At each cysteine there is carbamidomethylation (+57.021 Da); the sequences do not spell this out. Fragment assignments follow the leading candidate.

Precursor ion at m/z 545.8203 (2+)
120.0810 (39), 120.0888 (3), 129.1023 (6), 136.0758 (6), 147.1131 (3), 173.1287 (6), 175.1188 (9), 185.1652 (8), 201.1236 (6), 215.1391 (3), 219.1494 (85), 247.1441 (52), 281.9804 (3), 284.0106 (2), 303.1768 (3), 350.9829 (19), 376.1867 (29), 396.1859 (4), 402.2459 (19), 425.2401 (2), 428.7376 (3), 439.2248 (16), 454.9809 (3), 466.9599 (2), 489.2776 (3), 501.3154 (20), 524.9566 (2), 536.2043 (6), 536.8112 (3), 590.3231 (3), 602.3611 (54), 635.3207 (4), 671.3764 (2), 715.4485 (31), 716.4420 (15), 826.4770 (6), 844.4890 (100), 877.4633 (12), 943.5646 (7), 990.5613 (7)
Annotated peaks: 175.1188 y1, 303.1768 y2, 402.2459 y3, 501.3154 y4, 602.3611 y5, 715.4485 y6, 844.4890 y7, 943.5646 y8, 247.1441 b2, 376.1867 b3, 489.2776 b4, 590.3231 b5, 826.4770 y7-H2O, 671.3764 b6-H2O, 219.1494 a2, 536.8112 p-H2O++, 173.1287 int TV-CO, 201.1236 int TV, 215.1391 int LT, 120.0810 immonium F
Sequence: FVELTVVQR, probability 90%
Molecular formula: C50H83N13O14
Precursor error: +7.1 ppm
Explained intensity: 79%
Backbone bonds with an ion: 8 of 8
Protein match: Peroxisomal acyl-coenzyme A oxidase 3 (ACOX3, O15254)
Residues: 562-570

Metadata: Sample species: Homo sapiens. The fragments were produced by HCD.